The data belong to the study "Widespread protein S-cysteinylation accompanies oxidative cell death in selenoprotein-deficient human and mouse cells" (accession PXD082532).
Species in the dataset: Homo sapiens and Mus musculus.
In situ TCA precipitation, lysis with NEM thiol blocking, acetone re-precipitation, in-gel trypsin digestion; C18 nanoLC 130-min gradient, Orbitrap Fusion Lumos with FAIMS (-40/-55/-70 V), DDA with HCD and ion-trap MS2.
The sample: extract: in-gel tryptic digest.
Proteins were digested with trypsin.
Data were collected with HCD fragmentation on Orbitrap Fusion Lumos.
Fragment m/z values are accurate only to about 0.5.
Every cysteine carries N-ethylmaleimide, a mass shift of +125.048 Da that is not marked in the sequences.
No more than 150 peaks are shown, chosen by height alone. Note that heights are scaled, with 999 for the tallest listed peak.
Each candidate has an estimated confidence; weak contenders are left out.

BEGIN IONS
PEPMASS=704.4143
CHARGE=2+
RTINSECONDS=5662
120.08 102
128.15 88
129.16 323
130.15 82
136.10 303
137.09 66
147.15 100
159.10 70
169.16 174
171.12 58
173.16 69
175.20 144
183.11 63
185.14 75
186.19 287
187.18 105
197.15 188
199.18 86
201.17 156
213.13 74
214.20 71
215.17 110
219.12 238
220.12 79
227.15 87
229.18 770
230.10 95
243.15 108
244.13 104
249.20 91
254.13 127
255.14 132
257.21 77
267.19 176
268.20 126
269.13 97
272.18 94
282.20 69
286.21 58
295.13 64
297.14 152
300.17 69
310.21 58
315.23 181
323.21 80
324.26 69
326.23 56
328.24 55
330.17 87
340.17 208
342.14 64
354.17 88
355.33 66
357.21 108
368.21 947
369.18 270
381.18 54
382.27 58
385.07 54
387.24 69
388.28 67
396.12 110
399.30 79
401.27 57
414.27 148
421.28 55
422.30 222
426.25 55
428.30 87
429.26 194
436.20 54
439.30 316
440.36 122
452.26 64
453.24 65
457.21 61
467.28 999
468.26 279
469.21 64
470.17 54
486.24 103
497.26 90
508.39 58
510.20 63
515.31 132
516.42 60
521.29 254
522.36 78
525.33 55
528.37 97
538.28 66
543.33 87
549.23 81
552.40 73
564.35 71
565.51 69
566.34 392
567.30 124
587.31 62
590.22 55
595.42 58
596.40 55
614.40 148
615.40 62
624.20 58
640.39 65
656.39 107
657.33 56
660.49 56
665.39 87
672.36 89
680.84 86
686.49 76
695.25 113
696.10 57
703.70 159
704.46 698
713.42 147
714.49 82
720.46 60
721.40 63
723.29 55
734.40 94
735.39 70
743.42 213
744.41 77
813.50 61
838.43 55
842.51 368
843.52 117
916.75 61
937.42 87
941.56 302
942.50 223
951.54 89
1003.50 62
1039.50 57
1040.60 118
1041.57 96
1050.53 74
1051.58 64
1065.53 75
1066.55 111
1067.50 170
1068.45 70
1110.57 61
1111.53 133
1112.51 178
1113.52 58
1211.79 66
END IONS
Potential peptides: {"(+26)-LGGNVVVSLEGKPL": "90%"}
Modifications: an acetaldehyde adduct on the N-terminus | Theoretical neutral mass: 1406.8133 Da | Precursor mass error: +0.5 ppm | Bonds covered: 11 of 13 | Neutral mass: 1406.814 Da | Residues the ladder does not order: L1-G2, P13-L14
Annotated peaks: 467.28 (b5) | 368.21 (b4) | 229.18 (y2) | 566.34 (b6) | 842.51 (y8) | 439.30 (a5) | 941.56 (y9) | 468.26 (b5+i) | 369.18 (b4+i) | 942.50 (y9+i) | 743.42 (y7) | 340.17 (a4) | 197.15 (b2) | 169.16 (a2) | 414.27 (y4) | 254.13 (b3) | 567.30 (b6+i) | 1040.60 (y10) | 843.52 (y8+i) | 357.21 (y3) | 656.39 (y6) | 1041.57 (y10+i) | 734.40 (b8-H2O) | 543.33 (y5) | 665.39 (b7) | 549.23 (b6-NH3) | 744.41 (y7+i) | 1211.79 (y12) | 538.28 (a6) | 657.33 (y6+i) | 525.33 (y5-H2O)